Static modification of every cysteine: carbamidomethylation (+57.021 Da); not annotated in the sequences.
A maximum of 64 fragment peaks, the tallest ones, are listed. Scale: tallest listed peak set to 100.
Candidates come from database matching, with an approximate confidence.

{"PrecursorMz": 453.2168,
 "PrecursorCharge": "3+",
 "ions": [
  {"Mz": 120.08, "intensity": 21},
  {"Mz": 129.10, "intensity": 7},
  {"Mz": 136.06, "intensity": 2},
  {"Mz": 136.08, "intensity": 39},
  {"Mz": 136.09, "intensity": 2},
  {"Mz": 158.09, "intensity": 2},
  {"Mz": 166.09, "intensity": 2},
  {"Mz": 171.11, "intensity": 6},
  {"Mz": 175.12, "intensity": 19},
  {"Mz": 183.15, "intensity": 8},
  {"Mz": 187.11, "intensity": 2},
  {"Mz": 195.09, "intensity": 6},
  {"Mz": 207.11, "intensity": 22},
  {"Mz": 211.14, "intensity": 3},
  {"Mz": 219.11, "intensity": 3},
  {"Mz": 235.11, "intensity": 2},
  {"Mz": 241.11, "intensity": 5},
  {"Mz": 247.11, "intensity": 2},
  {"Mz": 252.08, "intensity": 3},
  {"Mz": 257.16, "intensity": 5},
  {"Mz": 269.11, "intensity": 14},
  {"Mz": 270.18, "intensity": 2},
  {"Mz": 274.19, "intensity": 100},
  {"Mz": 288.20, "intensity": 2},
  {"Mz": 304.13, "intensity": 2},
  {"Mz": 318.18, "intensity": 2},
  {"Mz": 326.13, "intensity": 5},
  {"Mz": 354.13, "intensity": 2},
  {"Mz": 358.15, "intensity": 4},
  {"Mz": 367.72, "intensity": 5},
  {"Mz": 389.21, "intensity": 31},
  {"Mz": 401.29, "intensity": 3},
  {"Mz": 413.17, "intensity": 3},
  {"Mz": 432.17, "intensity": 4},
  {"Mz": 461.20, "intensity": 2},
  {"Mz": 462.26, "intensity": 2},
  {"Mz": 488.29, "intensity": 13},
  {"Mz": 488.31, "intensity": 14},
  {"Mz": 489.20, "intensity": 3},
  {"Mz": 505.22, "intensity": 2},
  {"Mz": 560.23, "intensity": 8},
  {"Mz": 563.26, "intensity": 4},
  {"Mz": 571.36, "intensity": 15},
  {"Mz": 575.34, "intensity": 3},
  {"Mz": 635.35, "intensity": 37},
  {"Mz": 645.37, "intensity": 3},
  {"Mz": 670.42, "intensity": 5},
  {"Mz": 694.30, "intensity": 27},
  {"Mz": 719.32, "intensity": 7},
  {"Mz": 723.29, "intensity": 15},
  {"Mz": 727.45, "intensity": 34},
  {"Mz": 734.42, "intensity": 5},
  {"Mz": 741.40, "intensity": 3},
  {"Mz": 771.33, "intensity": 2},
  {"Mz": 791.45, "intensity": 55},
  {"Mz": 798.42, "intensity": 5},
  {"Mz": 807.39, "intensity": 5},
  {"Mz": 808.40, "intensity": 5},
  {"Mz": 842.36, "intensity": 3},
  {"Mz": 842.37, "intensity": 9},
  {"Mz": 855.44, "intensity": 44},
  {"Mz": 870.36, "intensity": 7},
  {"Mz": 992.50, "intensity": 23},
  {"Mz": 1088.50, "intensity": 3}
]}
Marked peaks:
y1 175.12
y2 274.19
y3 389.21
y5 635.35
y5^2 318.18
y6 798.42
y7 855.44
y8 992.50
b2 235.11
b5 560.23
b6 723.29
b7 870.36
y1-NH3 158.09
y2-NH3 257.16
a2 207.11
a7 842.37
int(HG) 195.09
int(MH-CO) 241.11
int(MH) 269.11
int(MHG) 326.13
int(HGY) 358.15
int(YMH) 432.17
int(HGYF) 505.22
Imm-F 120.08
Imm-Y 136.08
First choice: AYMHGYFVDVR, secure
Modified residues: none; Molecular formula: C63H88N16O16S; Precursor mass error: +0.1 ppm; Matched intensity: 61%; Bonds covered: 9 of 10; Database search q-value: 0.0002; Observed mass: 1356.629 Da; Residues the ladder does not order: A1-Y2

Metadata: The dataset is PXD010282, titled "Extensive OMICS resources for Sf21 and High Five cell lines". Species listed for the study: Spodoptera frugiperda and Trichoplusia ni. The sample: strain: High Five; material: cells; extract: tryptic peptides, high pH reversed-phase prefractionated; method: MaxQuant Andromeda peak list, HCD FTMS. The enzyme used for digestion was trypsin. Processing: isotope clusters collapsed and converted to charge 1; other peaks left as measured.